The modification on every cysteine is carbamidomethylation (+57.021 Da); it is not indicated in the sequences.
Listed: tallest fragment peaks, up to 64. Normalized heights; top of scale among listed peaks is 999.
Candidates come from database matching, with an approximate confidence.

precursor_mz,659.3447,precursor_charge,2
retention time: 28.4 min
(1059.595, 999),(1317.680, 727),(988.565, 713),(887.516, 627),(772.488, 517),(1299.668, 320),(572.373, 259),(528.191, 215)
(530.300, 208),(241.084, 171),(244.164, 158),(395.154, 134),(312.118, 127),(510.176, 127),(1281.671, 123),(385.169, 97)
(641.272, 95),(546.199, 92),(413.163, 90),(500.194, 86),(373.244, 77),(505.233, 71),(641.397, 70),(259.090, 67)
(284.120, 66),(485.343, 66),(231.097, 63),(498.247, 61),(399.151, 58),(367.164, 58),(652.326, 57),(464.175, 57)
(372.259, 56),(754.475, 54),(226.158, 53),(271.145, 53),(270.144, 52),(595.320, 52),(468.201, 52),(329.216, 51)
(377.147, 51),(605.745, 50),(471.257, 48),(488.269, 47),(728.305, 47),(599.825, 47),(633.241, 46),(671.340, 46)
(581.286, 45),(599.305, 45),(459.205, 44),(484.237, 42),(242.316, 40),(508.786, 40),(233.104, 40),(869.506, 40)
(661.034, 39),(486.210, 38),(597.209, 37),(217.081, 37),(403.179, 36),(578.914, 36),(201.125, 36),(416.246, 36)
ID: EEATDLSSLKPK
Confidence: secure
PTMs: none | Theoretical neutral mass: 1316.6824 Da | Explained intensity: 69% | From protein: Peroxiredoxin-like 2A (PRXL2A, Q3ZBK2) | Organism: Bos taurus
Ions assigned: {"244.164": "y2", "372.259": "y3", "485.343": "y4", "572.373": "y5", "772.488": "y7", "887.516": "y8", "988.565": "y9", "1059.595": "y10", "530.300": "y10^2", "259.090": "b2", "546.199": "b5", "641.397": "y6-18", "754.475": "y7-18", "869.506": "y8-18", "241.084": "b2-18", "312.118": "b3-18", "413.163": "b4-18", "528.191": "b5-18", "641.272": "b6-18", "728.305": "b7-18", "231.097": "a2", "1317.680": "prec", "217.081": "TD internal", "329.216": "SLK internal", "403.179": "DLSS internal", "416.246": "SSLK internal"}

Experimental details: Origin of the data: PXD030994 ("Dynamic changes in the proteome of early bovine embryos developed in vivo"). Species of origin: Bos taurus. The protease here was trypsin. For these measurements the instrument was timsTOF Pro.